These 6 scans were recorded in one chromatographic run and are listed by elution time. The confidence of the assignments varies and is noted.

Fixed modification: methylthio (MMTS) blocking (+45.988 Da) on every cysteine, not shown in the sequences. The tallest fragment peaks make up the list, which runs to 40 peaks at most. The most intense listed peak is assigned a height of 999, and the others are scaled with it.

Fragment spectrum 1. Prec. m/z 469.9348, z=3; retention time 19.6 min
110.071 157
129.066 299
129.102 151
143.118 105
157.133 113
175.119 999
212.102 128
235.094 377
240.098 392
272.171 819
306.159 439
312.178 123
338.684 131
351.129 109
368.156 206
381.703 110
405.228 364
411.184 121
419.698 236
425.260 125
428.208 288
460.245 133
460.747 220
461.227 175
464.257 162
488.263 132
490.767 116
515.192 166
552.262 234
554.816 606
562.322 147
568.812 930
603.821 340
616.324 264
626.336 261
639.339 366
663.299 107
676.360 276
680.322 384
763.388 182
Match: LASRPTRPQEPR [uncertain]
Ions assigned:
mz,ion
157.133,a2
175.119,y1
272.171,y2
464.257,precursor-NH3+++
490.767,y8++
568.812,b10++
603.821,y10-NH3++
639.339,y11-NH3++

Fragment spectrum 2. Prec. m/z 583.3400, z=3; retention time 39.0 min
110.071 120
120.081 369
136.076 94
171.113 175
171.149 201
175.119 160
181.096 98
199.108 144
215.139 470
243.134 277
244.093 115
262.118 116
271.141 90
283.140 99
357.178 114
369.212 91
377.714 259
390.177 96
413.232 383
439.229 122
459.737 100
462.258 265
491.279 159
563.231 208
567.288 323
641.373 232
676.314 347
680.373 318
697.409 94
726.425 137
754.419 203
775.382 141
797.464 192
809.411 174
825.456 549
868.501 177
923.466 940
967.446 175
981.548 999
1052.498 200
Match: AQVLAGGRGKGTFTSGLK [uncertain]
Ions assigned:
mz,ion
120.081,imm(F)
Probably mixed in: FNQVLGDDEK (2+, m/z 582.78): b2 262.118, b3 390.177, y5 563.231, y6 676.314, y7 775.382

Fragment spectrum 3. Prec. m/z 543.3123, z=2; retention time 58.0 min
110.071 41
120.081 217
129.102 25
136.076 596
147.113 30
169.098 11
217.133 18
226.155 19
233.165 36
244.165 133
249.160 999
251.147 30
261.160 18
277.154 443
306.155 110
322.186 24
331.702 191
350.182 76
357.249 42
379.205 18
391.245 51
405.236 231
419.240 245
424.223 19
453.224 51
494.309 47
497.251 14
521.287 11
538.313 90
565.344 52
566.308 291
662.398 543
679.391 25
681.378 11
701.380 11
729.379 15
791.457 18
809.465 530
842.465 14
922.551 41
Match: YIFPAHLPK [probable]
Precursor error: +2.8 ppm | Stretches of unproven order: none
Ions assigned:
mz,ion
110.071,imm(H)
120.081,imm(F)
129.102,y1-H2O
136.076,imm(Y)
147.113,y1
169.098,internal PA
226.155,y2-H2O
233.165,internal IF-CO
244.165,y2
249.160,a2
251.147,internal HL
261.160,internal IF
277.154,b2
306.155,internal PAH
322.186,internal AHL
331.702,y6++
357.249,y3
405.236,y7++
419.240,internal PAHL
424.223,b3
453.224,internal FPAH
494.309,y4
565.344,y5
662.398,y6
809.465,y7
922.551,y8

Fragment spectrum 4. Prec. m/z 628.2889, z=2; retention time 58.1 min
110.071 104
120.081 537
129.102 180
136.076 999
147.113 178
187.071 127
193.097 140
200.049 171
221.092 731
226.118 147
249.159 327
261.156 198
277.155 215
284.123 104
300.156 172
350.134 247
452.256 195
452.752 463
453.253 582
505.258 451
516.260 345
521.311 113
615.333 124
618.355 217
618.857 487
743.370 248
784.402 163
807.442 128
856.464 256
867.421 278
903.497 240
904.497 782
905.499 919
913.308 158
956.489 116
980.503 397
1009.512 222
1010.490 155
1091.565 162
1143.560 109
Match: no reliable match

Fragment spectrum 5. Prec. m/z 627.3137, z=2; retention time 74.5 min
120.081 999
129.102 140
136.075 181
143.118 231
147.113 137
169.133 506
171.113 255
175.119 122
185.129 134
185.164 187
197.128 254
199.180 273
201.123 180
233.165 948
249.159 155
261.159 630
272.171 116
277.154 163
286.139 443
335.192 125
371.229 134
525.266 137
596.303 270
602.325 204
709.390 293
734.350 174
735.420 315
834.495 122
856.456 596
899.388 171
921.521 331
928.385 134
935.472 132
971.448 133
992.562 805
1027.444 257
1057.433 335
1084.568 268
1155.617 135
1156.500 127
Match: IIQNCFLSNR [uncertain]
Ions assigned:
mz,ion
120.081,imm(F)
175.119,y1
199.180,a2
899.388,y7
1027.444,y8
Probably mixed in: VADIFLASQYK (2+, m/z 627.84): y1 147.113, b2 171.113, b3 286.139, y4 525.266, y5 596.303, y6 709.390, y7 856.456, y9 1084.568

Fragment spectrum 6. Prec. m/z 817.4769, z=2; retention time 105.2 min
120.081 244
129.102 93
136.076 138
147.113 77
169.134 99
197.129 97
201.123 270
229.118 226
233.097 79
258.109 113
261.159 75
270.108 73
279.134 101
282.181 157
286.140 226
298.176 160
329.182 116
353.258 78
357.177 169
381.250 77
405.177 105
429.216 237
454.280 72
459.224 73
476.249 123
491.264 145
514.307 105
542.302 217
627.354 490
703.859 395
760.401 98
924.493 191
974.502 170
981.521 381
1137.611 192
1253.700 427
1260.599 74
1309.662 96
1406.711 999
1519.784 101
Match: APLVPPGSPVVNALFR [outside chance]
Ions assigned:
mz,ion
120.081,imm(F)
282.181,b3
353.258,a4
381.250,b4
627.354,y12++
1253.700,y12

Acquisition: The material is from Rattus norvegicus. Experimental condition: strain: BXH6 recombinant inbred; material: liver; genotype: Tuft1 nonsense mutant. Protease used: trypsin. Fragmentation: HCD; instrument: Orbitrap Exploris 480.